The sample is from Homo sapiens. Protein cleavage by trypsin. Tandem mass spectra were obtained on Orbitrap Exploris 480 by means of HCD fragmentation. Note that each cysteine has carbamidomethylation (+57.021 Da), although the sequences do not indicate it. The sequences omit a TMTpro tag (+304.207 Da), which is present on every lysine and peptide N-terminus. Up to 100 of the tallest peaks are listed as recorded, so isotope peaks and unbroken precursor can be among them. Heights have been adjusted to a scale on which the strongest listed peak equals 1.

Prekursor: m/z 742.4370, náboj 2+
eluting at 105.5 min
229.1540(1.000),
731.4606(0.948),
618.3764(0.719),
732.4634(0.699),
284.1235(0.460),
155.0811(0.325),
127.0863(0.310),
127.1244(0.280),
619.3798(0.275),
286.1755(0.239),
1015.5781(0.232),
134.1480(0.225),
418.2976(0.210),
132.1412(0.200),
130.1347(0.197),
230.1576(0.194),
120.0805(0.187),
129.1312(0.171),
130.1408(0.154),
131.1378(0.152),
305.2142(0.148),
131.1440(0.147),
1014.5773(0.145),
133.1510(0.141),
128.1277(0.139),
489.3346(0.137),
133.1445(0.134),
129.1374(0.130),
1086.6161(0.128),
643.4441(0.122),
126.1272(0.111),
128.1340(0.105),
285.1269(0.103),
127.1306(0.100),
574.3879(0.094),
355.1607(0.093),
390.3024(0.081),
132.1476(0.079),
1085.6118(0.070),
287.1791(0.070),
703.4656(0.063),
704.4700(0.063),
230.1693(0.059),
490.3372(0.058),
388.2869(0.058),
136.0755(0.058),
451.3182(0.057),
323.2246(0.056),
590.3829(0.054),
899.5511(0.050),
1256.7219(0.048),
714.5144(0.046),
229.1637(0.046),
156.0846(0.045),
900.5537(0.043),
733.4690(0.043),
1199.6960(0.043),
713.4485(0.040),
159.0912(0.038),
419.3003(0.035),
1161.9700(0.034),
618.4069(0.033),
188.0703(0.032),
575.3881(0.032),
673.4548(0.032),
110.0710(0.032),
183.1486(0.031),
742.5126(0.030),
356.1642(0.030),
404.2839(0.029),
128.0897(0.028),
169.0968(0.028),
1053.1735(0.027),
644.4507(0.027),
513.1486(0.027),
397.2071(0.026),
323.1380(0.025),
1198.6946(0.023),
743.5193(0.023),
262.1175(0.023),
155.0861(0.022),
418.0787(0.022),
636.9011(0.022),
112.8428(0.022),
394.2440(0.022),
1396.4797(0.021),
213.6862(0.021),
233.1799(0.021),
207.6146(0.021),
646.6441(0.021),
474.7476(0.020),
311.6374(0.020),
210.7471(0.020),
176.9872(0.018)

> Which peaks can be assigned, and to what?
126.1272 -> reporter ion, 127.0863 -> GP-28 internal, 127.1244 -> reporter ion, 127.1306 -> reporter ion, 128.0897 -> GP-28 internal iso1, 128.1277 -> reporter ion, 128.1340 -> reporter ion, 129.1312 -> reporter ion, 129.1374 -> reporter ion, 130.1347 -> reporter ion, 130.1408 -> reporter ion, 131.1378 -> reporter ion, 131.1440 -> reporter ion, 132.1412 -> reporter ion, 132.1476 -> reporter ion, 133.1445 -> reporter ion, 133.1510 -> reporter ion, 134.1480 -> reporter ion, 155.0811 -> GP internal, 156.0846 -> GP internal iso1, 169.0968 -> PA internal, 229.1540 -> y2, 230.1576 -> y2 iso1, 284.1235 -> PAD internal, 285.1269 -> PAD internal iso1, 286.1755 -> y3, 287.1791 -> y3 iso1, 305.2142 -> tag ion, 355.1607 -> PADA internal, 356.1642 -> PADA internal iso1, 390.3024 -> a1, 397.2071 -> LPAD internal, 418.2976 -> b1, 419.3003 -> b1 iso1, 489.3346 -> b2, 490.3372 -> b2 iso1, 590.3829 -> a3, 618.3764 -> b3, 619.3798 -> b3 iso1, 703.4656 -> a4, 713.4485 -> b4-18, 731.4606 -> b4, 732.4634 -> b4 iso1, 733.4690 -> b4 iso2, 899.5511 -> b6, 900.5537 -> b6 iso1, 1014.5773 -> b7, 1085.6118 -> b8, 1198.6946 -> b9

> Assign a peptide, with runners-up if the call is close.
LAELPADALGPL
Assignment confidence: almost certain
Other possibilities: none

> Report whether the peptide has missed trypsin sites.
None were missed.

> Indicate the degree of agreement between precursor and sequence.
The calculated m/z is 742.4382, so the error is -1.6 ppm.

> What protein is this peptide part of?
Insulin-like growth factor-binding protein complex acid labile subunit (IGFALS, P35858), residues 470 to 481.

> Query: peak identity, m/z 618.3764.
The identity of the m/z 618.3764 peak is b3: the first 3 residues (LAE), charge 1+.